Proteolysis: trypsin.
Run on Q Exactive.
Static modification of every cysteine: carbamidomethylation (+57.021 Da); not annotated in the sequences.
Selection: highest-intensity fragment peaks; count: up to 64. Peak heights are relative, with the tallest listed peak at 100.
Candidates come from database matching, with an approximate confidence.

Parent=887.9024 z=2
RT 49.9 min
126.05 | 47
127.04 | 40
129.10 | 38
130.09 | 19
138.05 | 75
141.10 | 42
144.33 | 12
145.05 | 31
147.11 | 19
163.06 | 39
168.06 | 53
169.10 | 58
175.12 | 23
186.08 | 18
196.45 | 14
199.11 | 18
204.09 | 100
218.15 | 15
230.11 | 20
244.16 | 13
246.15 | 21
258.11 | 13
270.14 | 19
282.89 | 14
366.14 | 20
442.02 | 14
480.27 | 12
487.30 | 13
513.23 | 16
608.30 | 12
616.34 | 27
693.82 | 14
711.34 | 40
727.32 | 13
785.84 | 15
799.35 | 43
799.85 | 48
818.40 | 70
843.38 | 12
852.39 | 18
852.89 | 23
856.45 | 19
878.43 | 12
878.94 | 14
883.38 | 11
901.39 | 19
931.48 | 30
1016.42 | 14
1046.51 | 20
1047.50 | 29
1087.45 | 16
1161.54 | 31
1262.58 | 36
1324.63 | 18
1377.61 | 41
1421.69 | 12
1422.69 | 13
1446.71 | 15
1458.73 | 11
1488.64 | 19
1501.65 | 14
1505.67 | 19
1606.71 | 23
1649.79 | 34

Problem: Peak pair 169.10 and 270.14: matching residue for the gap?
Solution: The residue mass of threonine (T) is 101.05, which matches the gap of 101.04.

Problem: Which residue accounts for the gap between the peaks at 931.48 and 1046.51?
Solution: The step is 115.03; aspartate (D) has residue mass 115.03 and matches it.

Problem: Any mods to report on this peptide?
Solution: No, there is none to report.

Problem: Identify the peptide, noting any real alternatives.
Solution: APTQDTDDLSDEQIAR (fairly confident, 90%)

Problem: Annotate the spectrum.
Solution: y1 (175.12), y2 (246.15), y4 (487.30), y5 (616.34), y7 (818.40), y8 (931.48), y9 (1046.51), y10 (1161.54), y11 (1262.58), y12 (1377.61), y13 (1505.67), y14 (1606.71), y15++ (852.39), b2 (169.10), b3 (270.14), b5 (513.23), y13-NH3 (1488.64), y15-H2O++ (843.38), a2 (141.10), y15++ isotope (852.89)